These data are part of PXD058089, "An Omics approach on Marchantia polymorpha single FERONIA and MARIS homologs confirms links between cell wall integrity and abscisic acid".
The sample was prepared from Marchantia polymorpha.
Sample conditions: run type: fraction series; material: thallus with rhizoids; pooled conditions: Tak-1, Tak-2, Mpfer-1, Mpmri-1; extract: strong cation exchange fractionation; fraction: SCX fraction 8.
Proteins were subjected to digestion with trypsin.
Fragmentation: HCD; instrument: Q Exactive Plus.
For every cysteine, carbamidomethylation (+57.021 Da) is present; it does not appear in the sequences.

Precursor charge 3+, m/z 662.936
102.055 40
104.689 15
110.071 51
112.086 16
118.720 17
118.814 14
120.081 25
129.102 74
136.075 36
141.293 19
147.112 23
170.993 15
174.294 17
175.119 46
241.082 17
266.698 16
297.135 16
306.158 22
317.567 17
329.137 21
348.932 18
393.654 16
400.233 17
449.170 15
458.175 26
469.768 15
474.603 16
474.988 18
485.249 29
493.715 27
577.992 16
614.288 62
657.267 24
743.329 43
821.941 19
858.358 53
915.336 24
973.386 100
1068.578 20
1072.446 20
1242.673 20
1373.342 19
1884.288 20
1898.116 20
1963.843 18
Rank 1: HKM[Oxidation]EDEEVDN[Deamidated]EEYFR
Certainty: high, 90%
Not ruled out: H[Oxidation]KMEDEEVDN[Deamidated]EEYFR [very low, 10%]
Chemical formula: C83H119N21O34S | Theoretical neutral mass: 1985.7949 Da | Backbone bonds with an ion: 9 of 14 | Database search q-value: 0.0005 | Protein: Peptidase C14 caspase domain-containing protein (AXG93_237s1000, A0A176VKF0) | Residues: 261-275 | Taxon: Marchantia polymorpha | Neutral mass: 1985.786 Da | Residues whose order the peaks leave open: H1-D5, Y13-F14
Fragment assignments (best match):
| m/z | ion |
|---|---|
| 102.055 | immonium E |
| 110.071 | immonium H |
| 112.086 | immonium R-NH3 |
| 120.081 | immonium F |
| 136.075 | immonium Y |
| 175.119 | y1+ |
| 329.137 | b5++ |
| 393.654 | b6++ |
| 449.170 | b7-H2O++ |
| 458.175 | b7++ |
| 485.249 | y3+ |
| 614.288 | y4+ |
| 657.267 | b5+ |
| 743.329 | y5+ |
| 858.358 | y6+ |
| 915.336 | b7+ |
| 973.386 | y7+ |
| 1072.446 | y8+ |